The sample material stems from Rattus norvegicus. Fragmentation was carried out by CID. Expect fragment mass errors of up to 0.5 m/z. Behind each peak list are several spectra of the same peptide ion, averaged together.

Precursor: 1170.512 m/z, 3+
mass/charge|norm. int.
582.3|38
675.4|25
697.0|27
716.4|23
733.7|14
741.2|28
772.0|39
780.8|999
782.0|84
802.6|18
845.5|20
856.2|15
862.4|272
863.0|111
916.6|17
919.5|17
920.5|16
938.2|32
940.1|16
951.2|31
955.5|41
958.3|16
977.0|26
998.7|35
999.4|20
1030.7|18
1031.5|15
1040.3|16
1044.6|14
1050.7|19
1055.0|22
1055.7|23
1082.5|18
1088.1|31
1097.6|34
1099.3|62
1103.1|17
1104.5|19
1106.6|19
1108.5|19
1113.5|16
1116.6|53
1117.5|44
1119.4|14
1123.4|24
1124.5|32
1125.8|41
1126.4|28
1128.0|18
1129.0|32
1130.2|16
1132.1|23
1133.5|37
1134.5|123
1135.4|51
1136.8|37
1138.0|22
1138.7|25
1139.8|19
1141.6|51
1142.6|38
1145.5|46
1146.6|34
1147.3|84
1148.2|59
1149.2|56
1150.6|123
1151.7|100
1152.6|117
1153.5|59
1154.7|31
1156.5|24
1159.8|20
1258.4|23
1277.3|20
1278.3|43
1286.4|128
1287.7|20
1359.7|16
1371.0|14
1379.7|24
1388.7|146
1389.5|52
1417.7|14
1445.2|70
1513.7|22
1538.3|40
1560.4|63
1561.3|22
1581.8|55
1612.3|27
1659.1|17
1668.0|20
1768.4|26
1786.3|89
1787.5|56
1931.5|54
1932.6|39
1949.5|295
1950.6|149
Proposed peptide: SFLSWLGFGSTDTNSWYPANDPDEM[+15.9949]GQDSIR
Confidence in the match: secure, 99%
PTMs: oxidation on M25; Elemental formula: C154H217N39O54S; Explained intensity: 37%; Order not shown by the fragments: S1-L3, G7-F8, G9-N14, P18-N20, P22-M25, G26-R31
Identified fragments:
780.8	y14^2
862.4	y15^2
1388.7	y25^2
1286.4	y23^2
1445.2	y26^2
1581.8	y28^2
1116.6	b20^2
1145.5	y10-H2O
955.5	y16^2
1538.3	y27^2
582.3	y10^2
1146.6	y10-H2O 13C
675.4	y6
716.4	b6-H2O
1513.7	b14